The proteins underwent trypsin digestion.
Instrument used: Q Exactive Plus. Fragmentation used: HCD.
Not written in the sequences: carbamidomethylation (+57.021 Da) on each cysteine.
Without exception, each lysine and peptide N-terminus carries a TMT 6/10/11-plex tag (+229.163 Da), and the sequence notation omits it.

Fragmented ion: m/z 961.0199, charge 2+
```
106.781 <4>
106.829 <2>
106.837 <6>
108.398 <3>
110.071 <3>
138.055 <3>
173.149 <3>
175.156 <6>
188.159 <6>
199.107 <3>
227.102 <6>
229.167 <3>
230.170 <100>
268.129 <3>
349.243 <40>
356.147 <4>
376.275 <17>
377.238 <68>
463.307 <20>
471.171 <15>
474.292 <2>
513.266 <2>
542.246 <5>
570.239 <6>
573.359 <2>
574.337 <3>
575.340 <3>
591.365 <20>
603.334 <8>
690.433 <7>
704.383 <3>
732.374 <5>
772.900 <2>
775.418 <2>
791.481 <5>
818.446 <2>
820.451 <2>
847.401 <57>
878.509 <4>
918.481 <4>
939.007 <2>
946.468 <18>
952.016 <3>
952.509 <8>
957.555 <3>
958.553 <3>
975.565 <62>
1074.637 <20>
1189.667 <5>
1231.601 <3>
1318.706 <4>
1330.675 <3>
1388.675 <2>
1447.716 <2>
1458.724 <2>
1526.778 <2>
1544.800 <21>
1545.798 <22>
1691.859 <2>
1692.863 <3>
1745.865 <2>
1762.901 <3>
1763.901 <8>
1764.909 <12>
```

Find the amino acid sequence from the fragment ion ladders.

The precursor has m/z 961.0199 and charge 2+, which gives a neutral mass of 1920.025 Da.

y ladder from the C-terminus, baseline water + proton = 19.018:
y1 376.275: +357.257 = K(+229.16)
y2 463.307: +87.032 = S
y3 591.365: +128.058 = Q
y4 690.433: +99.068 = V
y5 791.481: +101.048 = T
y6 878.509: +87.028 = S
y7 975.565: +97.056 = P
y8 1074.637: +99.072 = V
y9 1189.667: +115.030 = D
y10 1318.706: +129.039 = E
y12 1544.800: +226.094 = a gap, perhaps E + P
Delta mass, final y ion to intact peptide (MH+): 376.23 = F with the terminal +229.16

b series, N-terminal residue first, counted from a proton (1.007):
b1 377.238: +376.231 = F with the terminal +229.16
b2 474.292: +97.054 = P
b3 603.334: +129.042 = E
b4 732.374: +129.040 = E
b5 847.401: +115.027 = D
b6 946.468: +99.067 = V
b? 1231.601: +285.133 = a gap, perhaps E + R, or V + W
b? 1330.675: +99.074 = V
b? 1458.724: +128.049 = Q
End of the b ladder to MH+ - H2O: 444.30 = a gap, perhaps K(+229.16) + S

The match is the peptide FPEEDVPSTVQSK. Its calculated mass is 1920.025 Da.

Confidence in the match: 99%
Explained peaks: int. PE-CO (199.107), int. PE (227.102), tag ion (230.170), a1 (349.243), int. PEE (356.147), y1 (376.275), b1 (377.238), y2 (463.307), int. PEED (471.171), b2 (474.292), int. PSTVQ (513.266), int. PEEDV (570.239), y3-H2O (573.359), y3-NH3 (574.337), a3 (575.340), y3 (591.365), b3 (603.334), y4 (690.433), a4 (704.383), b4 (732.374), y12^2 (772.900), y5 (791.481), b5 (847.401), y6 (878.509), a6 (918.481), b6 (946.468), p-H2O^2 (952.016), p-NH3^2 (952.509), y7-H2O (957.555), y7-H2O M+1 (958.553), y7 (975.565), y8 (1074.637), y9 (1189.667), b9 (1231.601), y10 (1318.706), b10 (1330.675), b11 (1458.724), y12-H2O (1526.778), y12 (1544.800), y12 M+1 (1545.798)